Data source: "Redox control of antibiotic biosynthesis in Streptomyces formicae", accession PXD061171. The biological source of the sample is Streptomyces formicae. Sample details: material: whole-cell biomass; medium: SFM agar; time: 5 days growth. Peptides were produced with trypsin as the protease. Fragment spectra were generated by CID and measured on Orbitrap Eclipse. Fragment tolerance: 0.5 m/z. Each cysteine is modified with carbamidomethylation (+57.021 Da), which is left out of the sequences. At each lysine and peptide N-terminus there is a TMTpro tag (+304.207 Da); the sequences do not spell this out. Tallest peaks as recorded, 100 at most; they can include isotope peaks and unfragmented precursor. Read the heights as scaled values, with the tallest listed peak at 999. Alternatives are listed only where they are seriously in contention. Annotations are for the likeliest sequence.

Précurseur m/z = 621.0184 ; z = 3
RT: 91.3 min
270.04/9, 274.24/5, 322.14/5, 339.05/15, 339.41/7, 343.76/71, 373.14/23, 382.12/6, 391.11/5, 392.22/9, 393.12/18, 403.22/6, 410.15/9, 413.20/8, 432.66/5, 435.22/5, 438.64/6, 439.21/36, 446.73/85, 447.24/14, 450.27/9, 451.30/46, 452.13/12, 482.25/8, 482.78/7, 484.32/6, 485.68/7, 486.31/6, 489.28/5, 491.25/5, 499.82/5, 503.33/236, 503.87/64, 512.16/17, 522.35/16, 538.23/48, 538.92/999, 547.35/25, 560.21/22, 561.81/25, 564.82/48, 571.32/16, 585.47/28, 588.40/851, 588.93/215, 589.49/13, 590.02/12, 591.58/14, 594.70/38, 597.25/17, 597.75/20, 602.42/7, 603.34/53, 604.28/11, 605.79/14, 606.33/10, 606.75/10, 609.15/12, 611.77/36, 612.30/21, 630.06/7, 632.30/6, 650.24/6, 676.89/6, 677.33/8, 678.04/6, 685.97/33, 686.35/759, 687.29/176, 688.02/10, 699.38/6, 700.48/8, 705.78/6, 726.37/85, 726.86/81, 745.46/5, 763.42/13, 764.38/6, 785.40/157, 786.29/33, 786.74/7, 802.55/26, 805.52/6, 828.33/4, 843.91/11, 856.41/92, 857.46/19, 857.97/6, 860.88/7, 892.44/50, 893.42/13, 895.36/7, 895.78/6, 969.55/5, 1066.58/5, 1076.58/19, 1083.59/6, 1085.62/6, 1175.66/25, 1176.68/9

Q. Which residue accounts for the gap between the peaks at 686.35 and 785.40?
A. That is a gap of 99.05, so it matches valine (V) (residue mass 99.07).

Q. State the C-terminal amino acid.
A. R = arginine.

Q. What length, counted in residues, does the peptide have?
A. Number of residues: 14.

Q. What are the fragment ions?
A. 343.76 is y6 2+ | 446.73 is b5 2+ | 503.33 is b6 2+ | 538.92 is b7 2+ | 588.40 is b8 2+ | 686.35 is y6 | 687.29 is y6 iso1 | 785.40 is y7 | 786.29 is y7 iso1 | 856.41 is y8 | 857.46 is y8 iso1 | 892.44 is b5 | 893.42 is b5 iso1 | 1175.66 is b8 | 1176.68 is b8 iso1

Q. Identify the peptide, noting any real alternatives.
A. FPTLELAVPADEVR 0.99

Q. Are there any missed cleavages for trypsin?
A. Missed cleavages: none.